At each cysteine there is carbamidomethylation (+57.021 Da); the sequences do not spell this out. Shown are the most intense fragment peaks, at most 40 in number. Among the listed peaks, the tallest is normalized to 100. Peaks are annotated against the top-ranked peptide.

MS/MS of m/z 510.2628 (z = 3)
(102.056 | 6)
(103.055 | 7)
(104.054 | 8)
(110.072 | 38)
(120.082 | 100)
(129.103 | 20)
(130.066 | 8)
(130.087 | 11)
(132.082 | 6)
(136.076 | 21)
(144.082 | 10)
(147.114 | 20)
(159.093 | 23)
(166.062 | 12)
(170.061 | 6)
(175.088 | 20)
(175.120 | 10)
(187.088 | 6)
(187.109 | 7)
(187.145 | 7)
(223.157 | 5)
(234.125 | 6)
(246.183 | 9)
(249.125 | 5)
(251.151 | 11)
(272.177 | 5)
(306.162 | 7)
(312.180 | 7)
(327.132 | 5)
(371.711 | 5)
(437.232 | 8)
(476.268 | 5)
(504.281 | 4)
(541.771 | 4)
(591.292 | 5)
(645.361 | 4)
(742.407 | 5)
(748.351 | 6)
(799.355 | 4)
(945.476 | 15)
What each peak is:
mz,ion
147.114,y1
246.183,y2
945.476,y8
541.771,y9^2+
129.103,y1-H2O
130.087,y1-NH3
306.162,a2
223.157,internal IH-CO
251.151,internal IH
327.132,internal PDN
437.232,internal WIH
102.056,imm(E)
104.054,imm(M)
110.072,imm(H)
120.082,imm(F)
159.093,imm(W)
ID: FWIHPDNLMEVK (confidence 90%)
Molecular formula: C72H105N17O18S
Mass error: +7.9 ppm
Backbone bonds with an ion: 4 of 11
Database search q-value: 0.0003
Protein: Vacuolar transporter chaperone (VTC3, A0A1D8PSJ6)
Location: 194-205
Measured neutral mass: 1527.767 Da
Residues the ladder does not order: F1-I3, P5-E10

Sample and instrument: Derived from Candida albicans. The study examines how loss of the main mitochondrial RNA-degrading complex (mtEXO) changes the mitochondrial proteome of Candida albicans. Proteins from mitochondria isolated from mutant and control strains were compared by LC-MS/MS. The sample: material: isolated mitochondria; extract: FASP trypsin digest. Enzyme: trypsin. Fragment spectra were generated by HCD and measured on LTQ Orbitrap Elite.